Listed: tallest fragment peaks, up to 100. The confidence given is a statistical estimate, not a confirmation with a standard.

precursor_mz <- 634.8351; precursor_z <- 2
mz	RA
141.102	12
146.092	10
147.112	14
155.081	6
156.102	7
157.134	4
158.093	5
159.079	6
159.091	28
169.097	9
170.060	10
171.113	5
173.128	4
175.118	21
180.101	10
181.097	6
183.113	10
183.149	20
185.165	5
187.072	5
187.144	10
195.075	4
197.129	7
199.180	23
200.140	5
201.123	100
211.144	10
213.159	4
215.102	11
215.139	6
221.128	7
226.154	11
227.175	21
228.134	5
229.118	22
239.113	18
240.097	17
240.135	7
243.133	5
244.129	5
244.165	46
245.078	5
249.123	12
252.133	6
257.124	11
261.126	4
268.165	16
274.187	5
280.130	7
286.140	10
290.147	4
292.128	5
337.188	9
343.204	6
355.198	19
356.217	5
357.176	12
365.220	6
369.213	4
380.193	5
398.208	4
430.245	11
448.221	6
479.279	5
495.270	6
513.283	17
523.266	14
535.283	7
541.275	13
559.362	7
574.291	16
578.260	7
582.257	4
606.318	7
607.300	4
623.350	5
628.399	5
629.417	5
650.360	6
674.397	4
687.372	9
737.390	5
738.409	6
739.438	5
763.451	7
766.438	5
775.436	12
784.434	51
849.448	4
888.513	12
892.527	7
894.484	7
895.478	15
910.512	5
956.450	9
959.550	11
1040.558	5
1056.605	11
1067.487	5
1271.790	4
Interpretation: DIQQPLGSWPK (99%)
Calculated monoisotopic mass: 1267.6561 Da; Matched intensity: 36%; Bonds covered: 7 of 10; Order not shown by the fragments: D1-I2, P5-L6, G7-S8
Peak identities:
- 147.11: y1
- 244.17: y2
- 430.25: y3
- 574.29: y5
- 784.43: y7
- 1040.56: y9
- 229.12: b2
- 357.18: b3
- 226.15: y2-H2O
- 894.48: y8-H2O
- 201.12: a2
- 268.17: int PLG
- 355.20: int PLGS
- 541.28: int PLGSW
- 159.09: imm. W

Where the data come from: Taxon: Madurella mycetomatis. Sample details: strain: MM55; material: mycelia; treatment: iron limitation; time: 7 days; medium: iron-deplete yeast nitrogen base with glucose and glutamine, pH 6.5; extract: SDS lysate, FASP tryptic digest. Digested with trypsin. Fragment spectra were generated by HCD and measured on Q Exactive.